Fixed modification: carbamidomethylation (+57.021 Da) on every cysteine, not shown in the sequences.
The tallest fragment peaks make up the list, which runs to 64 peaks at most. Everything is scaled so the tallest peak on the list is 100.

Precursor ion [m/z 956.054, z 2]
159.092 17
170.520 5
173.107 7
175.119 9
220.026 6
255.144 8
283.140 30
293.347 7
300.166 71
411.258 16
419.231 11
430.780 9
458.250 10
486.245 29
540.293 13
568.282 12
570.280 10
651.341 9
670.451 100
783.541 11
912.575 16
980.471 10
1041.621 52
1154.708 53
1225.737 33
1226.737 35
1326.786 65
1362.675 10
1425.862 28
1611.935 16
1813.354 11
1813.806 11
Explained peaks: 670.451 y6 | 783.541 y7 +I | 912.575 y8 +E | 1041.621 y9 +E | 1154.708 y10 +L | 1225.737 y11 +A | 1326.786 y12 +T | 1425.862 y13 +V | 1611.935 y14 +W | 300.166 b3 +(carb)-GAK | 486.245 b4 +W | 283.140 b3-NH3 | 568.282 b5-NH3 | 458.250 a4 | 411.258 int. IPSL | 159.092 imm(W) | 1226.737 y11 iso1
Candidate: (carb)-GAKWVTALEEIPSLIIK
Confidence: near certain, 98%
Modified residues: carbamylation on the N-terminus
Monoisotopic mass: 1910.0877 Da
Residues whose order the peaks leave open: G1-K3, P12-K17

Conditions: The sample analysed here came from Homo sapiens. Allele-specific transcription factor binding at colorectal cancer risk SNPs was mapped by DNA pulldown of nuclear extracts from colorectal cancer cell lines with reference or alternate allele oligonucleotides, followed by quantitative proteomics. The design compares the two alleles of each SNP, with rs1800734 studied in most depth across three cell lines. The digest was prepared with trypsin. The method of fragmentation was HCD.